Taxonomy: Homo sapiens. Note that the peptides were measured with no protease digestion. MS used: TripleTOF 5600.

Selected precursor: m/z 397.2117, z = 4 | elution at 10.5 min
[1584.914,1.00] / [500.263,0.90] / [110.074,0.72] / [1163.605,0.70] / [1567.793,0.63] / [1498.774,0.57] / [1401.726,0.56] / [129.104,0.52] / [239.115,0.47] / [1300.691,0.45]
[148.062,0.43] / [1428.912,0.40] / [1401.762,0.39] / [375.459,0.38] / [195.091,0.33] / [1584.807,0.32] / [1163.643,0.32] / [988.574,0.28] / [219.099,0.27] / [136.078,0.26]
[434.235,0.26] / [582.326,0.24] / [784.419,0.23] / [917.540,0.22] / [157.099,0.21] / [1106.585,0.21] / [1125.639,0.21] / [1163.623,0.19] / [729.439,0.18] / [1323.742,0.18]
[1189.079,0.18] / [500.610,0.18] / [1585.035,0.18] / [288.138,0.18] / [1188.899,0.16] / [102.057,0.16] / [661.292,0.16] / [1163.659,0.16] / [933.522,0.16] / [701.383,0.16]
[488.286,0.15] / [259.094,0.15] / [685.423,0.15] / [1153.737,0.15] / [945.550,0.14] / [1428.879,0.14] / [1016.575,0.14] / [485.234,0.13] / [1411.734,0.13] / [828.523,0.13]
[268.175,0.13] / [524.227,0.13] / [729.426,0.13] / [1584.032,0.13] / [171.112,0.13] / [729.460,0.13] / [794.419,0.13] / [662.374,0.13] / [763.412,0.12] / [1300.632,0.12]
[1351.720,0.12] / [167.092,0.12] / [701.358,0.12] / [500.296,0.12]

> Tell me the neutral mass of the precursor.
Multiplying (m/z − 1.00728) by 4 gives a neutral mass of 1584.818 Da.

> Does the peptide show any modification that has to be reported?
Nope.

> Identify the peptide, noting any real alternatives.
1. SPTHGMVIRKPYAE: 0.99

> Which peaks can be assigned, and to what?
imm(H) 110.074 | imm(Y) 136.078 | y_1 148.062 | a_2 157.099 | y_2 219.099 | internal-GMV 288.138 | y_11^3+ 434.235 | y_8^2+ 488.286 | y_13^3+ 500.263 | internal-PTHGM 524.227 | y_10^2+ 582.326 | y_12^2+ 701.358 | y_6 763.412 | y_9 1106.585 | y_10 1163.623 | y_11 1300.691 | y_12 1401.726 | y_13 1498.774